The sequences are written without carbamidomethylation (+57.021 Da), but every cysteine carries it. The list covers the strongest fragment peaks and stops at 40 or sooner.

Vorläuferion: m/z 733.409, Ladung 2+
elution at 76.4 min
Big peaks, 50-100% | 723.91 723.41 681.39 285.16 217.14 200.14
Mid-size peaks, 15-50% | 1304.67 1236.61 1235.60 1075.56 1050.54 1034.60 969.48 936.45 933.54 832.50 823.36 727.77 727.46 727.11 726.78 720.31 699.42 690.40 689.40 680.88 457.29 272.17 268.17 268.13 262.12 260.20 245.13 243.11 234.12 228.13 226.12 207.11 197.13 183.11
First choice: AVNFTTGGPFTILK, high
Calculated monoisotopic mass: 1464.7977 Da
Bonds covered: 5 of 13
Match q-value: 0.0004
Observed mass: 1464.803 Da
Cleavage: one end was not made by the enzyme
Residues whose order the peaks leave open: A1-N3, G7-I12, L13-K14
Annotation:
* 260.20 = y2
* 832.50 = y8
* 933.54 = y9
* 1034.60 = y10
* 285.16 = b3
* 268.13 = b3-NH3

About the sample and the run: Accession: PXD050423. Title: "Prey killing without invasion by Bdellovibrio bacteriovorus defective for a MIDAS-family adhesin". Sample details: organism: Escherichia coli prey with Bdellovibrio bacteriovorus predator; strain: B. bacteriovorus HD100 Δbd0875 on E. coli S17-1; material: empty bdelloplasts enriched by Percoll gradient; genotype: predator deletion of bd0875 (MIDAS adhesin). Digestion of the proteins employed trypsin. The measurements used Q Exactive as the mass spectrometer and HCD for fragmentation.